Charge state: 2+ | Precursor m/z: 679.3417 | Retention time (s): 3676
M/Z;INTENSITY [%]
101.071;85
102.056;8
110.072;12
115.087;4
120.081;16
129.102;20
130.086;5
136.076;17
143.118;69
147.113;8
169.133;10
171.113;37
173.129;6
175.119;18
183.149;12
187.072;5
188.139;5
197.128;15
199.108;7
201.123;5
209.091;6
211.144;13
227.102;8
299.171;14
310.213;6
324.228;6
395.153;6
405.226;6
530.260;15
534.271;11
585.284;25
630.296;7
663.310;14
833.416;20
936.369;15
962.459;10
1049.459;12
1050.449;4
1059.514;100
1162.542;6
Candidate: GIQPEGLEEMVR 0.99
Precursor mass error: -1.4 ppm
Explained intensity: 68%
Cleavages seen: 8 of 11
From protein: Heat shock protein 70 family protein (MXAN_5323, Q1D1K0)
Protein's organism: Myxococcus xanthus
Residues whose order the peaks leave open: G1-I2, G6-L7, M10-V11
Annotated peaks: Imm-Q 101.071 | Imm-E 102.056 | a_2 143.118 | b_2 171.113 | y_1 175.119 | int EG 187.072 | int PE-CO 199.108 | int PE-H2O 209.091 | int PE 227.102 | b_3 299.171 | y_3 405.226 | y_9 2+ 530.260 | y_4 534.271 | y_10-H2O 2+ 585.284 | y_5 663.310 | y_7 833.416 | y_8 962.459 | y_9 1059.514

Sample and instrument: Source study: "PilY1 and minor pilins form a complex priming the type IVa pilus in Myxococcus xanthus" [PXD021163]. Material from Myxococcus xanthus DK 1622 was analysed. Sample conditions: strain: DK1622 derivative. Protease used: trypsin. The instrument was Q Exactive.